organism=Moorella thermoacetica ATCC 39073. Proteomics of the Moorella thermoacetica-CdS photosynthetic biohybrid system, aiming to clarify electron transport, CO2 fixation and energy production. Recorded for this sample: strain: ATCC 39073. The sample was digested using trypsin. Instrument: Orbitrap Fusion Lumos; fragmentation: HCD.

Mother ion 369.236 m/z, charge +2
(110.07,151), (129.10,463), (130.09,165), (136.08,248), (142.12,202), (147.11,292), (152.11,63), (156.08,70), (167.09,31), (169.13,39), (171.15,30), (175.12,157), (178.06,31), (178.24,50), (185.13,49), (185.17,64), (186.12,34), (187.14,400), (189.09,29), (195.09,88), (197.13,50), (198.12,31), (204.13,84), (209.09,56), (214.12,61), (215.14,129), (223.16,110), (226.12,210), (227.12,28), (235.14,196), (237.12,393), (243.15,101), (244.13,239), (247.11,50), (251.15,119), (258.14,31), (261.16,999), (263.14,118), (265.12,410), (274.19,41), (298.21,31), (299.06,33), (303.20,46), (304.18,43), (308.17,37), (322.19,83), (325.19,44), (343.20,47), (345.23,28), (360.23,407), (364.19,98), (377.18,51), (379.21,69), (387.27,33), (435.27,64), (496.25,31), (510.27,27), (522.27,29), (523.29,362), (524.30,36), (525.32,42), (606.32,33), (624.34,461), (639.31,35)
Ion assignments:
* 147.11 = y_1
* 204.13 = y_2
* 303.20 = y_3
* 251.15 = b_2
* 322.19 = b_3
* 435.27 = b_4
* 129.10 = y_1-H2O
* 130.09 = y_1-NH3
* 186.12 = y_2-H2O
* 304.18 = b_3-H2O
* 223.16 = a_2
* 110.07 = immonium H
Assignment: HLAIVGK
Match confidence: secure, 98%
PTMs: none
Chemical formula: C34H60N10O8
Calculated mass: 736.4596 Da
Explained intensity: 20%
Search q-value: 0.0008